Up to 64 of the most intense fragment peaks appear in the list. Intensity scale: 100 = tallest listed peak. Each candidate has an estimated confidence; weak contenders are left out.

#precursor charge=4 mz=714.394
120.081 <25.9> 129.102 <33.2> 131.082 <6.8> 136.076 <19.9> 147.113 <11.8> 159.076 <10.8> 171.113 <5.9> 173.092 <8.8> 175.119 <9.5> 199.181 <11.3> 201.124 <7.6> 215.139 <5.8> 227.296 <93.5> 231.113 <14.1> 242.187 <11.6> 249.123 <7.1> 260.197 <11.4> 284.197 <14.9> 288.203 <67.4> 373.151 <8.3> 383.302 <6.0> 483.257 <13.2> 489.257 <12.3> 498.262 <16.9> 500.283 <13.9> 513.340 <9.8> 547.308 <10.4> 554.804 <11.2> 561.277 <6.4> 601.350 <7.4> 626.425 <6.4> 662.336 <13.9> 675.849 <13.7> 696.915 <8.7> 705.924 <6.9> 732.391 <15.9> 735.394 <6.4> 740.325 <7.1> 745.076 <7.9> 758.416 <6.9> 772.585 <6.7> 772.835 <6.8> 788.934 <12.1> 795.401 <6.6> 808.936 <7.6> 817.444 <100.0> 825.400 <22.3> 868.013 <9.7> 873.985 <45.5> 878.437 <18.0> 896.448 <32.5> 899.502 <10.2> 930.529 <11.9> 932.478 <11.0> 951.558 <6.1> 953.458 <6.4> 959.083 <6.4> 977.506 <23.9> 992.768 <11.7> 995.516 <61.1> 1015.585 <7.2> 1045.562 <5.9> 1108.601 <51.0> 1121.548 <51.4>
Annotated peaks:
147.113  y1
260.197  y2
547.308  y5
662.336  y6
825.400  y7
953.458  y8
1121.548  y10
561.277  y10++
675.849  y12++
732.391  y13++
788.934  y14++
817.444  y15++
873.985  y16++
930.529  y17++
899.502  y25+++
159.076  b2
795.401  b8
896.448  b9
995.516  b10
498.262  b10++
1108.601  b11
554.804  b11++
951.558  b19++
1015.585  b20++
129.102  y1-H2O
242.187  y2-H2O
808.936  y15-NH3++
878.437  b9-H2O
977.506  b10-H2O
489.257  b10-H2O++
131.082  a2
171.113  int LG
201.124  int LS
284.197  int ILG
136.076  imm. Y
Peptide matches:
1. SALSGHLETVILGLLKTPAQYDASELK, 99%
PTMs: none | Explained intensity: 63% | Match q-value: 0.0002 | Neutral mass: 2853.547 Da | Residues the ladder does not order: S1-A2, L3-E8, K16-T17, P18-A19, A23-E25

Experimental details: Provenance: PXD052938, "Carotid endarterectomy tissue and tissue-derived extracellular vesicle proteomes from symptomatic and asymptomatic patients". Sample species: Homo sapiens. Cleavage enzyme: trypsin. Acquisition: HCD on Orbitrap Exploris 480.